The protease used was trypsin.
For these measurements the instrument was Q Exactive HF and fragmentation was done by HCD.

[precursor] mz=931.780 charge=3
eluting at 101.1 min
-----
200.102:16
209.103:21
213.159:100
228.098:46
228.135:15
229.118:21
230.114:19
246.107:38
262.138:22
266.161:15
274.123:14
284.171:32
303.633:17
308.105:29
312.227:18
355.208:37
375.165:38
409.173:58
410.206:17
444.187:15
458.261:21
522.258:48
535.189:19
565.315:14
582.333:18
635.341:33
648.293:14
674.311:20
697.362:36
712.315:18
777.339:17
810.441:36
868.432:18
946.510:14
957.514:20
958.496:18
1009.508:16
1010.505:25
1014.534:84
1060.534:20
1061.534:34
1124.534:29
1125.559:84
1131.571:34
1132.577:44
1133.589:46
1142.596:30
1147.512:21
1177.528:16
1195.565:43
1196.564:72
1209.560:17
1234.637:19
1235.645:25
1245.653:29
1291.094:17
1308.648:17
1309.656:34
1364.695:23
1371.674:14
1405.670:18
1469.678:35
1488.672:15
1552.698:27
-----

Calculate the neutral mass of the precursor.
Computed: 2792.318 Da. Method: (m/z − 1.00728) × 3.

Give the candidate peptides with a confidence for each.
LVVEM[Oxidation]GGRC[Carbamidomethyl]EFEEVQGFLDQVAHK, almost certain, 99%

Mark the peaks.
213.159 [b2], 266.161 [y2-H2O], 284.171 [y2], 312.227 [b3], 355.208 [y3], 565.315 [y5-NH3], 582.333 [y5], 697.362 [y6], 712.315 [b12++], 810.441 [y7], 957.514 [y8], 1014.534 [y9], 1125.559 [y10-NH3], 1142.596 [y10], 1147.512 [b10], 1291.094 [y22++], 1488.672 [b13-CH4SO]